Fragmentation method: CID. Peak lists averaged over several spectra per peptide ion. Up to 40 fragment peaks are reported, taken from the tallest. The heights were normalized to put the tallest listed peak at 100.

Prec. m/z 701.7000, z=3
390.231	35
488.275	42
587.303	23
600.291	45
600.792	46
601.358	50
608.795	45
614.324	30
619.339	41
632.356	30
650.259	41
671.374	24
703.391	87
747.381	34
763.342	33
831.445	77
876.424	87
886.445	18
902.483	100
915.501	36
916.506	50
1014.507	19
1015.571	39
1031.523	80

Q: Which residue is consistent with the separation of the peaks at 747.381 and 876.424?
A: For a gap of 129.043, the match is glutamate (E), with residue mass 129.043.

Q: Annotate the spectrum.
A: 488.275: y(4); 601.358: y(5) +L; 831.445: y(7) +ET; 902.483: y(8) +A; 1031.523: y(9) +E; 614.324: y(11)++ +PV; 390.231: b(3) +IIY; 632.356: b(5) +IE; 747.381: b(6) +D; 876.424: b(7) +E

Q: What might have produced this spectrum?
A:
1) IIYIEDEPVEAETLNQVK (99%)

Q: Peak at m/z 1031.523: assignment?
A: For m/z 1031.523, the assignment is y(9): the last 9 residues (EAETLNQVK), charge 1+.

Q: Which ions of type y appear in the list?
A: y4, y5, y7, y8, y9 and y11.

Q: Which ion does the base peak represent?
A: m/z 902.483: y(8), the last 8 residues (AETLNQVK), charge 1+.